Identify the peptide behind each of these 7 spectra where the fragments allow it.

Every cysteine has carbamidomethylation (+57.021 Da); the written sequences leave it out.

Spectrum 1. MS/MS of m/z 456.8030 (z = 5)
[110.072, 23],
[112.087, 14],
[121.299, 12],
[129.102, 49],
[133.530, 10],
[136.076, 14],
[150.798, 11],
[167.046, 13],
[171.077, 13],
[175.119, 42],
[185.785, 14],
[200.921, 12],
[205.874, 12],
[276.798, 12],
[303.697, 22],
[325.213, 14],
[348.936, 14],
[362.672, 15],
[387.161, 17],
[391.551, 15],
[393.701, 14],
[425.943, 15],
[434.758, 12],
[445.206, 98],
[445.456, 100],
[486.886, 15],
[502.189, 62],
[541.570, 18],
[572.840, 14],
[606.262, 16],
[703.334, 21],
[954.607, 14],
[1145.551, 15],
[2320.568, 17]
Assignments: no ion series assigned
Peptide matches: no confident match

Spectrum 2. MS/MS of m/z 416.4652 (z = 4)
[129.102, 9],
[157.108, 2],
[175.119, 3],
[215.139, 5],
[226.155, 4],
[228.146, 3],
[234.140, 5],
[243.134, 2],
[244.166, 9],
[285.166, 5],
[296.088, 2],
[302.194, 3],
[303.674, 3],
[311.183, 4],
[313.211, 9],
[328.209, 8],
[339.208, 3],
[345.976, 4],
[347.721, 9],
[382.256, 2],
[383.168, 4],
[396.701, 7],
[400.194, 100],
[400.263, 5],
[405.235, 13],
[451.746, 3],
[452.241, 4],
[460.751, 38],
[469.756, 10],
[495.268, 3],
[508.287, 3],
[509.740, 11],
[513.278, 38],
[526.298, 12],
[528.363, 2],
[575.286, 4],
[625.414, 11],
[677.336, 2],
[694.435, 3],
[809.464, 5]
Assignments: no ion series assigned
Peptide matches: unassigned

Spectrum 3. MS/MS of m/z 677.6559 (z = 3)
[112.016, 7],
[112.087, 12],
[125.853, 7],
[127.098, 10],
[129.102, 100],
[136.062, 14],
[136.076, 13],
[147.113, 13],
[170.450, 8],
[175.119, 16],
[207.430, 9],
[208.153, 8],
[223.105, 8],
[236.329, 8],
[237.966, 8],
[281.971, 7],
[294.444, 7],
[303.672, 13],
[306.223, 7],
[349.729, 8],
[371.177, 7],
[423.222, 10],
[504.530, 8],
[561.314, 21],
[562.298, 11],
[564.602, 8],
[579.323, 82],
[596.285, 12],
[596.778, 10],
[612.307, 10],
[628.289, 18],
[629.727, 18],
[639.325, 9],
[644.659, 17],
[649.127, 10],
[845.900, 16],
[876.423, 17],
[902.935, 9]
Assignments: no ion series assigned
Peptide matches: unassigned

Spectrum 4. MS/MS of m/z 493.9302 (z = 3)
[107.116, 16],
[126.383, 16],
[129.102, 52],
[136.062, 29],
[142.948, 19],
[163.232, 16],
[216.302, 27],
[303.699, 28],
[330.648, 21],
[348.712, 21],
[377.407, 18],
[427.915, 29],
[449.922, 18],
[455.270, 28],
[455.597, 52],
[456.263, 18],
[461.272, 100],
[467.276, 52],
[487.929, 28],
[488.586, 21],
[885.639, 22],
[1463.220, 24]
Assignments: no ion series assigned
Peptide matches: no reliable match

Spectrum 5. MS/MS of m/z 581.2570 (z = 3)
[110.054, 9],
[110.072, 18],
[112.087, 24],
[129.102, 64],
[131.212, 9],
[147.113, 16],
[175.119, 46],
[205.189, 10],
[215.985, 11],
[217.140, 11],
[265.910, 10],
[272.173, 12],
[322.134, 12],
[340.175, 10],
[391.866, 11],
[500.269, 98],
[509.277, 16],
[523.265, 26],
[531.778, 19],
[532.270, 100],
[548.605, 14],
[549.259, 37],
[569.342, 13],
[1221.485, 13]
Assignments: no ion series assigned
Peptide matches: no peptide assigned

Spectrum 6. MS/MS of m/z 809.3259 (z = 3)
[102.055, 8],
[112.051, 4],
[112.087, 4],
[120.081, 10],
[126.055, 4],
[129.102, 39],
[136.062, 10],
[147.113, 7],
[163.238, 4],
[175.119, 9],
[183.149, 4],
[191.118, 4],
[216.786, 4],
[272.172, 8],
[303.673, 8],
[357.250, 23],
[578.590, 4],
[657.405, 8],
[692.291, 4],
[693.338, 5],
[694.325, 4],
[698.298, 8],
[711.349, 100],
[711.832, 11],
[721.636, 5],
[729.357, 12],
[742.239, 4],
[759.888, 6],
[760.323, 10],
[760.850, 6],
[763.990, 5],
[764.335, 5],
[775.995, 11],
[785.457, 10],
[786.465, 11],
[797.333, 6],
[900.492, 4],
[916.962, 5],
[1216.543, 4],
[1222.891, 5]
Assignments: no ion series assigned
Peptide matches: no confident match

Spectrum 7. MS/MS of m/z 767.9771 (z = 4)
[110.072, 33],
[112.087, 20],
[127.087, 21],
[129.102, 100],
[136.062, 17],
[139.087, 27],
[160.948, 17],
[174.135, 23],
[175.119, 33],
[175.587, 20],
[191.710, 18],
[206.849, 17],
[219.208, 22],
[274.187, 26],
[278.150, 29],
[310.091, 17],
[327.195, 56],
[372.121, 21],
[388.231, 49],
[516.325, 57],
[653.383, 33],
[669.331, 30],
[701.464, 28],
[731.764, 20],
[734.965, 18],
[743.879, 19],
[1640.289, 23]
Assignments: no ion series assigned
Peptide matches: not identified

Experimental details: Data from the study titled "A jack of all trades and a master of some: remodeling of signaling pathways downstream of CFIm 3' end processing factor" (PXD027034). The analysed material came from Homo sapiens. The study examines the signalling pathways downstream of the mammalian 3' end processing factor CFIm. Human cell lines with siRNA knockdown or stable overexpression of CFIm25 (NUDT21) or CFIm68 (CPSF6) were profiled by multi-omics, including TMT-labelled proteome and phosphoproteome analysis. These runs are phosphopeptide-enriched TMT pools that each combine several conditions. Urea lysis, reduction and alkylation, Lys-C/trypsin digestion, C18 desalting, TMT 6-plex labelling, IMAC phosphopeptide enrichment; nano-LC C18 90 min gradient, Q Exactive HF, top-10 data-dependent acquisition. Tandem mass spectra were obtained on Q Exactive HF.